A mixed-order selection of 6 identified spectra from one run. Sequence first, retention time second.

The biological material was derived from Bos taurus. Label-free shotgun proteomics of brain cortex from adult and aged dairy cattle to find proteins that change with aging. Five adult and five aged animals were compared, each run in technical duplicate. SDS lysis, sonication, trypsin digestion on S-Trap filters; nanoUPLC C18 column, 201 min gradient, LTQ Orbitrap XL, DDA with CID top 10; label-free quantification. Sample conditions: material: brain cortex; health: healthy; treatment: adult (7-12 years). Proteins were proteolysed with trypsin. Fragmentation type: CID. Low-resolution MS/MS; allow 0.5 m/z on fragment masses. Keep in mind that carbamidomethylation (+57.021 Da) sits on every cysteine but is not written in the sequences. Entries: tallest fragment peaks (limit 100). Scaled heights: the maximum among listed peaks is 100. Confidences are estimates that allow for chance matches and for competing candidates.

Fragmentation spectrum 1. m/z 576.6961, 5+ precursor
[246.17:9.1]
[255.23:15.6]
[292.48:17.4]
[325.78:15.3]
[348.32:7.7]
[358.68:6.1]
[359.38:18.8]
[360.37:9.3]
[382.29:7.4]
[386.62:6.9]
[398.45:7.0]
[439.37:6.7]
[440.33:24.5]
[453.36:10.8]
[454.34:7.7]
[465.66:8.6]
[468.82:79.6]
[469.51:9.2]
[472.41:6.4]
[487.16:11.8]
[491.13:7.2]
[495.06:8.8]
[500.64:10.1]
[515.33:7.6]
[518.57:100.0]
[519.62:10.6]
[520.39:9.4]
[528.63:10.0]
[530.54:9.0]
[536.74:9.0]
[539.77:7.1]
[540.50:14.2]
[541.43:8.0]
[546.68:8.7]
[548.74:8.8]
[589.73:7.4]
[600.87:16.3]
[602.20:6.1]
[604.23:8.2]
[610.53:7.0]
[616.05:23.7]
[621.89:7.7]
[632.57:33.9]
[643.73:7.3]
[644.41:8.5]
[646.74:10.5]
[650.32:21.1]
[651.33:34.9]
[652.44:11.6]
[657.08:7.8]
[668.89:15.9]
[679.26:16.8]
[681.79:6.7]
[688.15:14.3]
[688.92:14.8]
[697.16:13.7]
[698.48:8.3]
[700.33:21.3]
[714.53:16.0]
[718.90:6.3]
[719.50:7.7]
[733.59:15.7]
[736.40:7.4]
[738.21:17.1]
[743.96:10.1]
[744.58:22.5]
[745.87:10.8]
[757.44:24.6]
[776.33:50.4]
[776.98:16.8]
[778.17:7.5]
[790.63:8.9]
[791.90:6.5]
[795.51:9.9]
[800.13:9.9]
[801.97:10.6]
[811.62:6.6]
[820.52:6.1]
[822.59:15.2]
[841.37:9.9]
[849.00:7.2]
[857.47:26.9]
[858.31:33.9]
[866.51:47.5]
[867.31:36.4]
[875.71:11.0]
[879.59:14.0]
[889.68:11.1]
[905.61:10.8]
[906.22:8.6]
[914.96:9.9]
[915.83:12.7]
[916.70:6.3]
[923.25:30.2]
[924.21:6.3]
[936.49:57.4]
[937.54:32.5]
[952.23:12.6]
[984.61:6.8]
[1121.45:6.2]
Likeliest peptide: KKPSIGGGGFSDKDLEDIVGGGDYKPDK, probability 99%
Peak labels:
mz,ion
359.38,y3
487.16,y4
650.32,y5
822.59,y7
879.59,y8
936.49,y9
468.82,y9(2+)
518.57,y10(2+)
632.57,y12(2+)
776.33,y23(3+)
688.15,b14(2+)
866.51,b17(2+)
923.25,b18(2+)
651.33,y18(3+) or b7-NH3
744.58,b15(2+) or y14-H2O(2+)
937.54,y9 13C
Eluted at 103.9 min

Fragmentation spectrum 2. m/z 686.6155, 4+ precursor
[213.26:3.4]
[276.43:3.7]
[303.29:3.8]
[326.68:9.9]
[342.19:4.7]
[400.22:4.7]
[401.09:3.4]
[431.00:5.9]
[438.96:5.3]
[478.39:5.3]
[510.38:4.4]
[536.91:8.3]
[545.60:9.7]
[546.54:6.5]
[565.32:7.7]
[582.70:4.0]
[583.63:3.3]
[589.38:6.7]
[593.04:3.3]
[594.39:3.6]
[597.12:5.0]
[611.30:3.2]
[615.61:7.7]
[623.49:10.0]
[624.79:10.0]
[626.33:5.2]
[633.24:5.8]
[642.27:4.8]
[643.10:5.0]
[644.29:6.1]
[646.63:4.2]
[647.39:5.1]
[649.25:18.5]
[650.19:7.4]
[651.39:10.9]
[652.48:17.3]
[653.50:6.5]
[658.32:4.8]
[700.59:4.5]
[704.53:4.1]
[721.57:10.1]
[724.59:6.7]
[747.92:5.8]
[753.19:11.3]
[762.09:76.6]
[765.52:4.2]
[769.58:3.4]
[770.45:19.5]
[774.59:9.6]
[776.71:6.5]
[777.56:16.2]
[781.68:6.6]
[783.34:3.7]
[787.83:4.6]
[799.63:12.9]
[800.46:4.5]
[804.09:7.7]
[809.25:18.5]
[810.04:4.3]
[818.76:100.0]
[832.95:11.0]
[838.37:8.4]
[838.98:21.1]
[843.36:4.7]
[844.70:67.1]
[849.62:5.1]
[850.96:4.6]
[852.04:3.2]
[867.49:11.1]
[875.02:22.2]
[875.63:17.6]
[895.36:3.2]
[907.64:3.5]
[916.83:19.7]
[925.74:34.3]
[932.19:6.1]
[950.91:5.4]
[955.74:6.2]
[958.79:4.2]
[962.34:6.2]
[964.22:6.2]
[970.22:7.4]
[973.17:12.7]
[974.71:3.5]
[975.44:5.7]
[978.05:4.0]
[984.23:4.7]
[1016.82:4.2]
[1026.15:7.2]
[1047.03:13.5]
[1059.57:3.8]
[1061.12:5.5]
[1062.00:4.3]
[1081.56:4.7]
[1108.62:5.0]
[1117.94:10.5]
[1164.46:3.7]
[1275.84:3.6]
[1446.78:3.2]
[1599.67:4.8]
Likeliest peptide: LVSPLLATVTILDDDHAGIFSFQDR, probability 99%
Peak labels:
mz,ion
565.32,y4
652.48,y5
326.68,y5(2+)
799.63,y6
704.53,y12(2+)
762.09,y13(2+)
818.76,y14(2+)
875.02,y15(2+)
925.74,y16(2+)
1061.12,y19(2+)
1117.94,y20(2+)
844.70,y23(3+)
213.26,b2
510.38,b5
623.49,b6
916.83,b18(2+)
973.17,b19(2+)
1047.03,b20(2+)
753.19,y13-H2O(2+)
777.56,b8-H2O or y21-H2O(3+)
653.50,y5 13C
800.46,y6 13C
Eluted at 175.7 min

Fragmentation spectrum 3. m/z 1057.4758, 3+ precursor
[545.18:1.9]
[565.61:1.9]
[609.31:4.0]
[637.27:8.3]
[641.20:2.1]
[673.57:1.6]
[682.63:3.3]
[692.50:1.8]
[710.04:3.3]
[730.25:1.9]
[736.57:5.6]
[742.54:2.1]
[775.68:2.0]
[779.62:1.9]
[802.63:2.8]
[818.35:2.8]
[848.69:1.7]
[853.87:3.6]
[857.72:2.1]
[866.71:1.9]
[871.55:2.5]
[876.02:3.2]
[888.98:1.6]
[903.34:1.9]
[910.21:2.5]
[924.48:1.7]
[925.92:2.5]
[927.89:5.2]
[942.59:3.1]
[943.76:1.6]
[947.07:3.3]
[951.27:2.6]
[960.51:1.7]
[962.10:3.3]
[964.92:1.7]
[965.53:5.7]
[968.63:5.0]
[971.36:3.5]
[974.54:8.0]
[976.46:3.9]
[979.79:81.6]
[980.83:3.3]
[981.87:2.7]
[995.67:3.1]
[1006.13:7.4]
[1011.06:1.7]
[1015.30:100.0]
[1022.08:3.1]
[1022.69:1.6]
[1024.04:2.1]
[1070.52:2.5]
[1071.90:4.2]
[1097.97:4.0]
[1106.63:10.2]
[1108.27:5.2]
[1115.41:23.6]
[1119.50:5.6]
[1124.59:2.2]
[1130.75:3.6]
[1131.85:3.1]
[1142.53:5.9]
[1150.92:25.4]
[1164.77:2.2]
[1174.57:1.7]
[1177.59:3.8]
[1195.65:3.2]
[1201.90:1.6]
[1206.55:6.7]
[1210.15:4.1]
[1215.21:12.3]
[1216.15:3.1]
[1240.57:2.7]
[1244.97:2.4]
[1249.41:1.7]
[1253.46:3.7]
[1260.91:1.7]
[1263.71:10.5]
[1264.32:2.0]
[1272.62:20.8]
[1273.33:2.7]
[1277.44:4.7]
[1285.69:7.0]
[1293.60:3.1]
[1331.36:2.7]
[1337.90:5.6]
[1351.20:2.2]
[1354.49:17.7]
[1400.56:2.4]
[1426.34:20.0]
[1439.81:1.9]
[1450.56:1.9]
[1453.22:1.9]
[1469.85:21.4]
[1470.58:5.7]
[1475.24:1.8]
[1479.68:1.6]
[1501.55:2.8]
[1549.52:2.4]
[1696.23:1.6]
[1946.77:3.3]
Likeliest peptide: TMSGSYDEASLAPEETTDSFWEVGNYKR, probability 99%
Peak labels:
mz,ion
637.27,y5
736.57,y6
1285.69,y10
1400.56,y11
979.79,y16(2+)
1015.30,y17(2+)
1115.41,y19(2+)
1150.92,y20(2+)
1215.21,y21(2+)
1272.62,y22(2+)
1354.49,y23(2+)
1426.34,y25(2+)
1469.85,y26(2+)
871.55,b8
942.59,b9
1142.53,b11
1263.71,y22-H2O(2+)
609.31,b6-H2O
1124.59,b11-H2O
974.54,y26-H2O(3+) or y26-NH3(3+)
943.76,b9 13C
Eluted at 126.2 min

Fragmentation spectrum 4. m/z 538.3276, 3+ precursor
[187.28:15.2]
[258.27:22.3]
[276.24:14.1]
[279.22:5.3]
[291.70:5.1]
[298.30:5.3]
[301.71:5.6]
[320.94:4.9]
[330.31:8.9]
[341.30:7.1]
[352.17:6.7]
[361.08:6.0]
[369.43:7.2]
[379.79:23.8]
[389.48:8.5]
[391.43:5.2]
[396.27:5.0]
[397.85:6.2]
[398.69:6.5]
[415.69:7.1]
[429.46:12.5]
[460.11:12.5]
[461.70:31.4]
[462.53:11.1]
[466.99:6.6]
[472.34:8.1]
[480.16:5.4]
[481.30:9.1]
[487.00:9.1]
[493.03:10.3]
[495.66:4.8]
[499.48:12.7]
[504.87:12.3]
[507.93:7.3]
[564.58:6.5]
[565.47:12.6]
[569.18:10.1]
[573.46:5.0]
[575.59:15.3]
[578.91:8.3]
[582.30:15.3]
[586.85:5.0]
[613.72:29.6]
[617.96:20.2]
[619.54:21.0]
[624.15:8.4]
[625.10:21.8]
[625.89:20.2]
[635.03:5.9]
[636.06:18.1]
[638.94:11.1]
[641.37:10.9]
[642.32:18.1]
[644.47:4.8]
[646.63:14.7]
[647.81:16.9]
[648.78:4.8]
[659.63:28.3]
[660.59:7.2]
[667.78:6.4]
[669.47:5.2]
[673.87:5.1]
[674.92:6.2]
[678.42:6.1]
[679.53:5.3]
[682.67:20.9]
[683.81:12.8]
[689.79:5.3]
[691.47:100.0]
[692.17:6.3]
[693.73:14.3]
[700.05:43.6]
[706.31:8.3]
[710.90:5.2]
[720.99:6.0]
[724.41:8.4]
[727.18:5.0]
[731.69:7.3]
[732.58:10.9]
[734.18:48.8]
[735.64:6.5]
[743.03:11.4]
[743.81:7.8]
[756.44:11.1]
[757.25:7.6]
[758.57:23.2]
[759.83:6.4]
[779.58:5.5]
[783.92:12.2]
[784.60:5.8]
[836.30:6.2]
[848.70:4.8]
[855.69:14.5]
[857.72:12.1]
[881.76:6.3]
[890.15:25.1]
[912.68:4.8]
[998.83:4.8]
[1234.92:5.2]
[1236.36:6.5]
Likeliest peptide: TIQDKGIVVGIKVDK, probability 99%
Peak labels:
mz,ion
659.63,y6
758.57,y7
379.79,y7(2+)
857.72,y8
429.46,y8(2+)
636.06,y12(2+)
700.05,y13(2+)
855.69,b8
734.18,b14(2+)
472.34,y4-NH3
1234.92,b12-H2O
187.28,a2
756.44,b7 or y14(2+)
660.59,y6 13C
Eluted at 82.4 min

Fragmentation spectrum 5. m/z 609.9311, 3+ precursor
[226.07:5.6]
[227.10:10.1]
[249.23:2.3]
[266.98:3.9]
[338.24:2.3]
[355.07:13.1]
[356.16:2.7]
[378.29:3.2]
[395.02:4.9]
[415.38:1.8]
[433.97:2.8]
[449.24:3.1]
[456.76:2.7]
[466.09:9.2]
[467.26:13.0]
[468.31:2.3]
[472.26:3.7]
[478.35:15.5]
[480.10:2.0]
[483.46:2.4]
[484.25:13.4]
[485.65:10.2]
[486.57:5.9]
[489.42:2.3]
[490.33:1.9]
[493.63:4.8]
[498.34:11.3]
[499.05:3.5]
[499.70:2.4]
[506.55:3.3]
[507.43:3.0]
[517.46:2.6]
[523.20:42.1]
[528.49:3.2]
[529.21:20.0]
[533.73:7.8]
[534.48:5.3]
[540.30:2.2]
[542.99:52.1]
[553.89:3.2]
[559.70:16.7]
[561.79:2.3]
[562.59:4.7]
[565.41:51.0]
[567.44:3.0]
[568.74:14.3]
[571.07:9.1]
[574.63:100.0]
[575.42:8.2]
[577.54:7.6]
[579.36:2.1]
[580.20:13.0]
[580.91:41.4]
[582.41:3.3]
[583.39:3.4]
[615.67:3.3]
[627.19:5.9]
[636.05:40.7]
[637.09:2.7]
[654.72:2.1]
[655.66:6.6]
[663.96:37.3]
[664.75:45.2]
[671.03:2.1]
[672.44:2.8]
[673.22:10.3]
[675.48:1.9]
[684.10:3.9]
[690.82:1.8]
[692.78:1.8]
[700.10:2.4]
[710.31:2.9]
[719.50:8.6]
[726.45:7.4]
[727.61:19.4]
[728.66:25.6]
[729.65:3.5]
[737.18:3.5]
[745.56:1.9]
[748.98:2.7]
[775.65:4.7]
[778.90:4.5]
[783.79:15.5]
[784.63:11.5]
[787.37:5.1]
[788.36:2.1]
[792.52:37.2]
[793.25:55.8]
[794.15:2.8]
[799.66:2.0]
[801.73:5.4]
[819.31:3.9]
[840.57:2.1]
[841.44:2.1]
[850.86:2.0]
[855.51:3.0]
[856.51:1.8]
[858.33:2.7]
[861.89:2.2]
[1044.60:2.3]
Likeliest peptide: QDEGKGEEREADQEHA, probability 99%
Peak labels:
mz,ion
227.10,y2
484.25,y4
478.35,y8(2+)
542.99,y9(2+)
636.05,y11(2+)
728.66,y13(2+)
793.25,y14(2+)
673.22,b12(2+)
466.09,y4-H2O
719.50,y13-H2O(2+)
783.79,y14-H2O(2+)
355.07,b3-H2O
663.96,b12-H2O(2+)
467.26,y4-NH3 or y12(3+)
580.20,b10(2+) or b15(3+)
Eluted at 28.7 min

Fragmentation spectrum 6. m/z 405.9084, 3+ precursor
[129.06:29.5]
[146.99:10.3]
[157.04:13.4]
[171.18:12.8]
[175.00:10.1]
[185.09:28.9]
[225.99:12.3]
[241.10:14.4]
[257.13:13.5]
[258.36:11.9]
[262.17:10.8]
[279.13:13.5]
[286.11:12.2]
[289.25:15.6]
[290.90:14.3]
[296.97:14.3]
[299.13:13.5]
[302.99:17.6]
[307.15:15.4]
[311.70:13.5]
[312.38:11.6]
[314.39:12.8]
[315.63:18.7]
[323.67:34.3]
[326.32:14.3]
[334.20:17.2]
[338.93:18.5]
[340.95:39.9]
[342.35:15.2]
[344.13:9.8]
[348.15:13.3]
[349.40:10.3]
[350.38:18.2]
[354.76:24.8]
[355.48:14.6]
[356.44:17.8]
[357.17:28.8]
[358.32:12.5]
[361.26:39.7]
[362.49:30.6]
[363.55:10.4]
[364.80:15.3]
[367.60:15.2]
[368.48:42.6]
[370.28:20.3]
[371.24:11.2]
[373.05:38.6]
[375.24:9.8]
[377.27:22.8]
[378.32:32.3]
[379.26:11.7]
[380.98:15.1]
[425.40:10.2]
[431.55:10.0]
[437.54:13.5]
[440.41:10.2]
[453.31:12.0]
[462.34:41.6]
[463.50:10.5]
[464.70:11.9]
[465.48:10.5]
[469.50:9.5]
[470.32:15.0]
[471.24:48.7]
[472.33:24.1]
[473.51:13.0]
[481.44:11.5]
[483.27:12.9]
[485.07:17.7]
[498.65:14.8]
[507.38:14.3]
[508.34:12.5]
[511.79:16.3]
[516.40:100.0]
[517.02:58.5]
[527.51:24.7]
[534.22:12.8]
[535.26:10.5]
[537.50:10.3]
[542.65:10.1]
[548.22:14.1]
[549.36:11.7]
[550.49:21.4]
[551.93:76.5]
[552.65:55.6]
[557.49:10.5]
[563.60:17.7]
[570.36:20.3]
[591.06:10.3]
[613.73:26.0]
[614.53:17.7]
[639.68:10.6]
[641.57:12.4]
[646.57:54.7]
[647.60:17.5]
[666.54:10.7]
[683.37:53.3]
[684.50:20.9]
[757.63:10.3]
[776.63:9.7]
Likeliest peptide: IAKKEPSTVSR, probability 99%
Peak labels:
mz,ion
262.17,y2
361.26,y3
462.34,y4
646.57,y6
323.67,y6(2+)
516.40,y9(2+)
551.93,y10(2+)
368.48,y10(3+)
185.09,b2
570.36,b5
463.50,y4 13C
647.60,y6 13C
Eluted at 26.1 min